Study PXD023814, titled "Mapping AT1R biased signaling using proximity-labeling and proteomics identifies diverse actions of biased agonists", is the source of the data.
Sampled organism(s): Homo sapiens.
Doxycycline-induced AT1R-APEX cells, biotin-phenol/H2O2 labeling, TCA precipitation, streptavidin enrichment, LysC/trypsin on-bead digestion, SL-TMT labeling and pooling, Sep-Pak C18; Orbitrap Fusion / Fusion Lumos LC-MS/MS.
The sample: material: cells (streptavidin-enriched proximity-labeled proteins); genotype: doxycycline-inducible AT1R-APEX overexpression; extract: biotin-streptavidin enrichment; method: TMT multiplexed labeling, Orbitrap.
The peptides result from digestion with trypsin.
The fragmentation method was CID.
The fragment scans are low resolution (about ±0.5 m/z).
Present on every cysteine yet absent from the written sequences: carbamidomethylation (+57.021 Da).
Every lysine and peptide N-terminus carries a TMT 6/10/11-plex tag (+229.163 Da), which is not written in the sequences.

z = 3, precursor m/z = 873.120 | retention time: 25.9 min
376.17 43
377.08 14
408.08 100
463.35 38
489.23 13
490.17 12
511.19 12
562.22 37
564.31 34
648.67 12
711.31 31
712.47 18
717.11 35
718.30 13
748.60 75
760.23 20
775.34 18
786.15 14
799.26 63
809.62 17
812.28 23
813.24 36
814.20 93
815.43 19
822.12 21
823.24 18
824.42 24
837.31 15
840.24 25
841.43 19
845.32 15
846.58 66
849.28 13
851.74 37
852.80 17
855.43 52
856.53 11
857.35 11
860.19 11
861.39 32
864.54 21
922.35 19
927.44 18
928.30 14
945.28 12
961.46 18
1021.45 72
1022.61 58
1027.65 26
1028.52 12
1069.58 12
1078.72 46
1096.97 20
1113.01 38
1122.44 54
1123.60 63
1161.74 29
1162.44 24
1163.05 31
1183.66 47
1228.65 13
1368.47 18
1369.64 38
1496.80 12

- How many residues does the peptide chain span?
  20 residues long.

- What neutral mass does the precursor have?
  First m/z − 1.00728, then × 3: 2616.338 Da.

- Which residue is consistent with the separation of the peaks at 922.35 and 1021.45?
  The separation is 99.10, consistent with valine (V) at residue mass 99.07.

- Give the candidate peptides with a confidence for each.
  {"VYNTSGAVTPQDDLSEFTSK": 0.99}

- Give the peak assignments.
  y(1) 376.17, y(1) 13C 377.08, y(2) 463.35, b(8)²⁺ 511.19, y(3) 564.31, y(4) 711.31, y(4) 13C 712.47, y(11)²⁺ 748.60, y(12)²⁺ 799.26, y(5) 840.24, b(7) 922.35, y(6) 927.44, b(8) 1021.45, b(8) 13C 1022.61, b(17)²⁺ 1027.65, b(9) 1122.44

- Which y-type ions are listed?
  y1, y2, y3, y4, y5, y6, y11 and y12.

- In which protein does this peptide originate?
  Netrin receptor UNC5C (UNC5C, O95185), residues 481 to 500.

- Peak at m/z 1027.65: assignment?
  m/z 1027.65 corresponds to b(17)²⁺, i.e. the first 17 residues (VYNTSGAVTPQDDLSEF), charge 2+.

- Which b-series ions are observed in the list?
  b7, b8, b9 and b17.